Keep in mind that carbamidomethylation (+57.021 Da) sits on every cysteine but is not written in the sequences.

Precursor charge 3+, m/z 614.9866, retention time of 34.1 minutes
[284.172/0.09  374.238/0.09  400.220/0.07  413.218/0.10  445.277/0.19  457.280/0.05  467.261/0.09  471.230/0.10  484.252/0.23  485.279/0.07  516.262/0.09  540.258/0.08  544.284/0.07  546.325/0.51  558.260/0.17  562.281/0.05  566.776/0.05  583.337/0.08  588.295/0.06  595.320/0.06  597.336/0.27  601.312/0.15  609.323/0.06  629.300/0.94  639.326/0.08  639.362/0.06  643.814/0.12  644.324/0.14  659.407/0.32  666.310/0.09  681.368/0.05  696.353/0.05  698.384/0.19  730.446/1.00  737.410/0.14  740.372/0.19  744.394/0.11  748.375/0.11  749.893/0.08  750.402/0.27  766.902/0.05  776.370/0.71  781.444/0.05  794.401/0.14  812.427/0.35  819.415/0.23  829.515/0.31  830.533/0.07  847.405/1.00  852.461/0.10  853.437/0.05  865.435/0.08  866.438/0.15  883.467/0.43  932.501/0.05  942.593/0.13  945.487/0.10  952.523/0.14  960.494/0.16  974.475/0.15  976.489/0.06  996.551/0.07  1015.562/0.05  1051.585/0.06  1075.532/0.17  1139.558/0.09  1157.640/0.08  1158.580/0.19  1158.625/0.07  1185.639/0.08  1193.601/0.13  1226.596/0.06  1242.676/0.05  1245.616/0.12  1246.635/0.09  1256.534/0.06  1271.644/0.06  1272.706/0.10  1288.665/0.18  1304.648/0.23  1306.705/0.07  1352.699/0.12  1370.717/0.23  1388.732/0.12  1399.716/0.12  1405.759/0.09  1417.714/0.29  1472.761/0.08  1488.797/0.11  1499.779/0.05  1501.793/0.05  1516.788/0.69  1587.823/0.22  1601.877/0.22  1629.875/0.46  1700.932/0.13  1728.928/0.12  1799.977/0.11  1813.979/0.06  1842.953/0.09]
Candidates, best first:
1. RQADSAFALANTIAEHK: very strong, 99%
Error: -0.2 ppm | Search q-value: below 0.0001 | From protein: O-succinylhomoserine sulfhydrylase (metZ, A0A0H3C9I9) | Taxon: Caulobacter vibrioides | Observed mass: 1841.938 Da | Order not fixed by the main ion series: R1-D4, H16-K17
Peak labels:
284.172 y2
413.218 y3
484.252 y4
597.336 y5
698.384 y6
812.427 y7
883.467 y8
996.551 y9
471.230 b4
558.260 b5
629.300 b6
776.370 b7
847.405 b8
960.494 b9
516.262 b10²⁺
1246.635 b12
866.438 y8-NH3
540.258 b5-H2O
748.375 a7
819.415 a8
932.501 a9
1842.953 precursor
400.220 internal LANT
Likely co-fragmented peptide: VIGERPAGATPHTTQIVALTAGAVK [z=4] - y4 374.238, y5 445.277, y6 546.325, y7 659.407, y8 730.446, y9 829.515, b10 952.523, b14 1388.732, b15 1516.788, b16 1629.875, b18 1799.977

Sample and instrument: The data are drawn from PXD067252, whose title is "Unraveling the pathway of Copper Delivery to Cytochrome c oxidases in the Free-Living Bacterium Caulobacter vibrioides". The sample is from Caulobacter vibrioides NA1000. The study examines how Caulobacter vibrioides delivers copper to its aa3-type and cbb3-type cytochrome c oxidases, including the roles of the FixI ATPase, the PccA chaperone, CtaG and the outer membrane receptor TccA. Label-free proteomics compared whole-cell proteomes of wild type and Cu-trafficking or oxidase mutants, and of cells grown aerobically or microaerobically in PYE medium. The sample: strain: NA1000; material: whole cells. The digestion used trypsin. Data were collected on timsTOF Pro.